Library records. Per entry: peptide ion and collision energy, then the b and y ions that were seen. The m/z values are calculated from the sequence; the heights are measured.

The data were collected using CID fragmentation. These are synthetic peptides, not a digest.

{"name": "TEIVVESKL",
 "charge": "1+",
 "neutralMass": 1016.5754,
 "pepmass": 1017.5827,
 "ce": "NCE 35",
 "moz": [344.182, 347.229, 443.250, 476.271, 542.318, 575.340, 671.361, 674.408, 758.393, 787.492, 886.488],
 "y": [390, 110, 809, 270, 629, 559, 839, 340, 959, 470, 999],
 "assignment": ["b3", "y3", "b4", "y4", "b5", "y5", "b6", "y6", "b7", "y7", "b8"]}

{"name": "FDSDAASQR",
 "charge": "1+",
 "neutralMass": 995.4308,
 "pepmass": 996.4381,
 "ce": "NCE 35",
 "moz": [390.210, 461.247, 532.284, 647.311, 734.343],
 "y": [10, 20, 619, 10, 999],
 "assignment": ["y3", "y4", "y5", "y6", "y7"]}

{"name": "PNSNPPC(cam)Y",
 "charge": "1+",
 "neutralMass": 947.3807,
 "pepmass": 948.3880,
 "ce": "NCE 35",
 "moz": [342.112, 413.178, 439.165, 510.231, 536.217, 607.283, 650.260, 737.292, 767.314],
 "y": [30, 10, 80, 20, 999, 10, 40, 20, 60],
 "assignment": ["y2", "b4", "y3", "b5", "y4", "b6", "y5", "y6", "b7"]}

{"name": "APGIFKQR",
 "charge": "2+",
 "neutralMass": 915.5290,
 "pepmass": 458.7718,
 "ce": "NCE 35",
 "moz": [169.097, 175.119, 226.119, 289.674, 303.178, 339.203, 346.216, 374.727, 423.253, 431.272, 486.271, 578.341, 614.366, 691.425, 742.425, 748.446, 845.499],
 "y": [40, 80, 40, 30, 70, 70, 30, 280, 999, 150, 30, 380, 20, 60, 20, 190, 20],
 "assignment": ["b2", "y1", "b3", "y4^2+", "y2", "b4", "y5^2+", "y6^2+", "y7^2+", "y3", "b5", "y4", "b6", "y5", "b7", "y6", "y7"]}

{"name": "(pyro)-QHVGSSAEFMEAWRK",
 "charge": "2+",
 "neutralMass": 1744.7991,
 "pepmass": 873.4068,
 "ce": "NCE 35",
 "moz": [249.098, 303.214, 325.648, 348.167, 390.170, 405.188, 463.704, 484.245, 489.293, 492.220, 529.224, 560.330, 579.252, 584.284, 593.745, 627.800, 629.264, 650.289, 671.316, 689.373, 699.827, 722.304, 749.361, 779.332, 800.354, 820.413, 926.400, 967.482, 1057.441, 1096.524, 1167.562, 1186.483, 1254.594, 1257.521, 1341.626, 1398.647, 1443.600, 1497.715, 1599.701],
 "y": [260, 120, 30, 400, 20, 380, 10, 130, 250, 240, 10, 639, 100, 30, 40, 50, 40, 120, 180, 569, 390, 20, 739, 799, 789, 679, 519, 999, 300, 679, 559, 579, 699, 370, 310, 659, 150, 110, 40],
 "assignment": ["b2", "y2", "b7^2+", "b3", "b8^2+", "b4", "b9^2+", "y7^2+", "y3", "b5", "b10^2+", "y4", "b6", "y9^2+", "b11^2+", "y10^2+", "b12^2+", "b7", "y11^2+", "y5", "y12^2+", "b13^2+", "y13^2+", "b8", "b14^2+", "y6", "b9", "y7", "b10", "y8", "y9", "b11", "y10", "b12", "y11", "y12", "b13", "y13", "b14"]}

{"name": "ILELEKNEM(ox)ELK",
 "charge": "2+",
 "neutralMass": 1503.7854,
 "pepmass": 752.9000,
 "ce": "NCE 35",
 "moz": [227.175, 260.197, 356.218, 469.302, 485.266, 536.275, 575.295, 598.345, 623.305, 639.816, 665.317, 696.358, 726.440, 779.360, 840.483, 907.455, 969.525, 1036.498, 1116.561, 1149.582, 1245.603, 1278.625, 1358.687],
 "y": [154, 230, 384, 154, 230, 230, 461, 384, 154, 999, 154, 615, 77, 768, 77, 845, 230, 692, 77, 384, 384, 307, 307],
 "assignment": ["b2", "y2", "b3", "b4", "b8^2+", "y4", "y9^2+", "b5", "b10^2+", "y10^2+", "y5", "y11^2+", "b6", "y6", "b7", "y7", "b8", "y8", "b9", "y9", "b10", "y10", "b11"]}

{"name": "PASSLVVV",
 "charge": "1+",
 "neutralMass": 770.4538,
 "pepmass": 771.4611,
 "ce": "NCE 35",
 "moz": [256.129, 343.161, 456.245, 555.314, 603.371, 654.382],
 "y": [60, 30, 250, 999, 10, 999],
 "assignment": ["b3", "b4", "b5", "b6", "y6", "b7"]}

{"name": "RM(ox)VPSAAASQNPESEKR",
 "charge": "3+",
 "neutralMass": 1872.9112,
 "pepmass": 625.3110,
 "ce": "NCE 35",
 "moz": [303.214, 304.144, 329.671, 365.189, 373.196, 400.708, 403.212, 430.217, 444.224, 494.246, 500.265, 508.253, 519.289, 537.762, 565.275, 573.281, 587.297, 608.799, 613.801, 658.334, 687.834, 729.371, 736.360, 745.384, 785.895, 786.360, 800.408, 850.407, 859.427, 887.440, 987.485, 1015.499, 1074.517],
 "y": [10, 70, 30, 240, 30, 370, 70, 500, 210, 30, 20, 50, 20, 70, 30, 50, 120, 90, 589, 130, 20, 260, 30, 40, 80, 80, 230, 60, 999, 80, 40, 220, 30],
 "assignment": ["y2", "b2", "b6^2+", "b7^2+", "y6^2+", "b8^2+", "b3", "y7^2+", "b9^2+", "y8^2+", "b4", "b10^2+", "y4", "y9^2+", "b11^2+", "y10^2+", "b5", "y11^2+", "b12^2+", "b6", "y13^2+", "b7", "y14^2+", "y6", "y15^2+", "b15^2+", "b8", "b16^2+", "y7", "b9", "y8", "b10", "y9"]}

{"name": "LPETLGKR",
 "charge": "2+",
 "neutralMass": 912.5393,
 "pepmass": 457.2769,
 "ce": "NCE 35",
 "moz": [175.119, 211.144, 340.187, 352.208, 360.235, 400.735, 441.234, 473.319, 554.318, 574.367, 703.410, 739.435, 800.462],
 "y": [40, 30, 30, 40, 70, 999, 30, 40, 20, 120, 140, 30, 60],
 "assignment": ["y1", "b2", "b3", "y6^2+", "y3", "y7^2+", "b4", "y4", "b5", "y5", "y6", "b7", "y7"]}